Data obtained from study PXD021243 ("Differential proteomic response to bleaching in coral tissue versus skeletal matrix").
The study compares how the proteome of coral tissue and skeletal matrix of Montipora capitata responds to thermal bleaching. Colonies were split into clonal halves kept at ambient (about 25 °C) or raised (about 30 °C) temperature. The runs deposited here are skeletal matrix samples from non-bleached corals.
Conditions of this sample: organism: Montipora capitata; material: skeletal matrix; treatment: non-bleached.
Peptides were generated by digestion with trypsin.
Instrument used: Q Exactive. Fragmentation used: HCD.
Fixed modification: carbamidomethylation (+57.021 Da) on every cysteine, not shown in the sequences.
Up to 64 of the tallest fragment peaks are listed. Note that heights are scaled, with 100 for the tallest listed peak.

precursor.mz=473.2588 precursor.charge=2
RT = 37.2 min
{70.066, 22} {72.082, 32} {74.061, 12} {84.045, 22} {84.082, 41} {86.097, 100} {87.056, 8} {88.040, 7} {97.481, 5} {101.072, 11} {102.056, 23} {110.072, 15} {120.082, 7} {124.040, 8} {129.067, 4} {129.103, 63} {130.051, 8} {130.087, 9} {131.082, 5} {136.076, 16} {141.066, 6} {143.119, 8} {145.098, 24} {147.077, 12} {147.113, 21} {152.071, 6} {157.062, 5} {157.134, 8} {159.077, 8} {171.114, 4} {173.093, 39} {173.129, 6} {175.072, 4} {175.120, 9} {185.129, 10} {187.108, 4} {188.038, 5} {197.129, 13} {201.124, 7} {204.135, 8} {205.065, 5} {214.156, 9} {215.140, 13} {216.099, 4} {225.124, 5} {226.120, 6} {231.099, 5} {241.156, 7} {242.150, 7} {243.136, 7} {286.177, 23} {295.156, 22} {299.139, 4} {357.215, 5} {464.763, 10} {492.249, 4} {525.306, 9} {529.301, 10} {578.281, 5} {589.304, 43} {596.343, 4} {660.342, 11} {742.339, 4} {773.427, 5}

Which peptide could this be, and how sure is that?
TALAPPTM[Oxidation]K (probable)

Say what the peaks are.
147.11 [y(1)]; 492.25 [y(4)]; 589.30 [y(5)]; 295.16 [y(5)++]; 660.34 [y(6)]; 773.43 [y(7)]; 173.09 [b(2)]; 286.18 [b(3)]; 357.22 [b(4)]; 129.10 [y(1)-H2O]; 130.09 [y(1)-NH3]; 525.31 [y(5)-CH4SO]; 596.34 [y(6)-CH4SO]; 74.06 [a(1)]; 145.10 [a(2)]; 70.07 [imm. P]; 84.08 [imm. K-NH3]; 86.10 [imm. L/I]

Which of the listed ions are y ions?
y1, y4, y5, y6 and y7.

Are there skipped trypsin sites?
No missed sites.

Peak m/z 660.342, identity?
Peak m/z 660.342 -> y(6): the last 6 residues (APPTMK), charge 1+.

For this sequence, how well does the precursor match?
The computed m/z is 473.2573; the error is therefore +3.1 ppm.